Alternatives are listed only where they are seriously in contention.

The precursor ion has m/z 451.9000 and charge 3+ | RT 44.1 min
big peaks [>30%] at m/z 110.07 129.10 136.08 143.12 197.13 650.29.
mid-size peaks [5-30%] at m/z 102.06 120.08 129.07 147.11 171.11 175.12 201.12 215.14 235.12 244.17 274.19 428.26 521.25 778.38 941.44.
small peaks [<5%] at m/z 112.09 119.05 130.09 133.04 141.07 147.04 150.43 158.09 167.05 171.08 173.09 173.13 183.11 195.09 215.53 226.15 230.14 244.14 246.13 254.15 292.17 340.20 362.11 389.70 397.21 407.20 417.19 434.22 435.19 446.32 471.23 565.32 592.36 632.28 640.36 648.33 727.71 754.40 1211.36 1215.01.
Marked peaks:
175.12,y1 +R
274.19,y2 +V
434.22,y3 +C(cam)
521.25,y4 +S
650.29,y5 +E
778.38,y6 +K
389.70,y6²⁺
941.44,y7 +Y
471.23,y7²⁺
158.09,y1-NH3
417.19,y3-NH3
632.28,y5-H2O
102.06,a1
215.14,a2
112.09,imm R-NH3
133.04,imm C(cam)
136.08,imm Y
Possible sequences:
#1 EIGIYKESC(cam)VR (0.99)
Chemical formula: C58H96N16O19S
Error: +1.7 ppm
Organism: Homo sapiens
Observed mass: 1352.678 Da

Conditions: The specimen is from Homo sapiens. Experimental condition: material: peripheral blood mononuclear cells; treatment: untreated control; extract: cytoplasmic proteins; method: LC-MS/MS, Q Exactive. Digestion was done with trypsin. These are HCD spectra.